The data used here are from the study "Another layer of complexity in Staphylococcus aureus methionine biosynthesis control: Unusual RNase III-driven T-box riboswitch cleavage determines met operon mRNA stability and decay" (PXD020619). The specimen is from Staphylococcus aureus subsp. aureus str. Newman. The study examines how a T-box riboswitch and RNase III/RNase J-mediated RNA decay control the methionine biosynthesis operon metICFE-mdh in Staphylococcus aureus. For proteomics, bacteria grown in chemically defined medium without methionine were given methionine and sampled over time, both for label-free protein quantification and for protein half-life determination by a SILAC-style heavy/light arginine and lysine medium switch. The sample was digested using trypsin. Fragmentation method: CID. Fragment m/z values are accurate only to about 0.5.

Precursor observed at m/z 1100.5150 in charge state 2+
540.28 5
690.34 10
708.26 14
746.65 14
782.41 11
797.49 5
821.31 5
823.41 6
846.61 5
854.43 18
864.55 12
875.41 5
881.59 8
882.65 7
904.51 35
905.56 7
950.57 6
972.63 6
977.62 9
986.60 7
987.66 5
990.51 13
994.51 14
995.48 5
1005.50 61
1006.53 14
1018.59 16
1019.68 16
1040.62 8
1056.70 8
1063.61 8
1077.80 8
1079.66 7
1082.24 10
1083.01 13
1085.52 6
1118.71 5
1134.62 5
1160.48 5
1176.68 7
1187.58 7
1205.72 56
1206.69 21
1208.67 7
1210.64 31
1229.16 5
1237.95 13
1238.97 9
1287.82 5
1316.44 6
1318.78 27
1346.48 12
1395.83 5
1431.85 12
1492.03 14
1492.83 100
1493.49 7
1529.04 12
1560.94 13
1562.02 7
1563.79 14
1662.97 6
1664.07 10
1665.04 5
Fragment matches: y13 1492.83, y10 1210.64, y7 854.43, y14 1563.79, b7 708.26, b10 990.51, b13 1346.48, y14(2+) 782.41, b7-H2O 690.34, y8 1040.62, y9-H2O 1079.66, b11-H2O 1085.52, b12 1160.48, y16(2+) 875.41, y12 1395.83
Shortlist:
#1 GMFDGEAPGQIGWSNELQQK(+8) | 0.90
Elemental formula: C89[13C]6H142N24[15N]2O32S
Calculated monoisotopic mass: 2199.0146 Da
Share of listed intensity explained: 31%
Bond coverage: 7 of 19
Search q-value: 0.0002